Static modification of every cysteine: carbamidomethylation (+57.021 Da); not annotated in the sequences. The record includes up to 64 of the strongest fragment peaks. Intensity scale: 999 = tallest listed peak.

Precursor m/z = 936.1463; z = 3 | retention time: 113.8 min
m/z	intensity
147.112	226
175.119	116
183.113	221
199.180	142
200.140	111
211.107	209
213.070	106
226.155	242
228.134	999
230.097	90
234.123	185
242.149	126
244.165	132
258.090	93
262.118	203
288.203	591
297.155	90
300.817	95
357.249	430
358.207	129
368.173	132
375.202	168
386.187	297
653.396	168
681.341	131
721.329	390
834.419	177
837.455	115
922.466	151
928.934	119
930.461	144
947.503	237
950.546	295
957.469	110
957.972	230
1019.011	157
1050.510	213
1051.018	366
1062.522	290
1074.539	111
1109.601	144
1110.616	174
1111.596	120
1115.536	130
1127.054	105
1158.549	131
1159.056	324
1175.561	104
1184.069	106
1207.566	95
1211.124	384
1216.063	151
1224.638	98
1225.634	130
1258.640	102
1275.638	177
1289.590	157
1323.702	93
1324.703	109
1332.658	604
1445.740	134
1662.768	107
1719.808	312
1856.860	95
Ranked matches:
#1 CPKPVIAAIHGGCIGGGVDLISACDIR (99%)
Elemental formula: C119H200N36O36S3; Error: +2.9 ppm; Bond coverage: 16 of 26; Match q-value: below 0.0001; Protein match: Delta(3,5)-Delta(2,4)-dienoyl-CoA isomerase, mitochondrial (Ech1, Q62651); Protein positions: 158-184; Neutral mass: 2805.417 Da; Residues the ladder does not order: P4-A8, G12-C13, G16-V18, S22-D25
Peak identities:
- y1, 175.119
- int PK, 226.155
- int IGG, 228.134
- a2, 230.097
- b2, 258.090
- y2, 288.203
- b3-H2O, 368.173
- b7-NH3^2, 375.202
- b3, 386.187
- b13^2, 681.341
- y6, 721.329
- y7, 834.419
- b8, 837.455
- y18^2, 928.934
- b19^2, 930.461
- y8, 947.503
- b9, 950.546
- y9, 1062.522
- y24^2, 1211.124
- y12, 1275.638
- y26^2, 1323.702
- y13, 1332.658
- y14, 1445.740
- y16, 1662.768
- y17, 1719.808
- y18, 1856.860

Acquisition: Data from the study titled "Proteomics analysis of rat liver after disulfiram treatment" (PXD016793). Derived from Rattus norvegicus. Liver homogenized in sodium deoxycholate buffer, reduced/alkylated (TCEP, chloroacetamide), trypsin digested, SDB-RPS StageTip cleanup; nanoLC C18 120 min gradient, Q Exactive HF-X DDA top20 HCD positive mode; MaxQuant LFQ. Recorded for this sample: strain: Sprague-Dawley; material: liver; treatment: disulfiram; dose: 100 mg/kg body weight; medium: standard diet; time: 12 weeks. Cleavage enzyme: trypsin. The spectra were recorded with HCD fragmentation.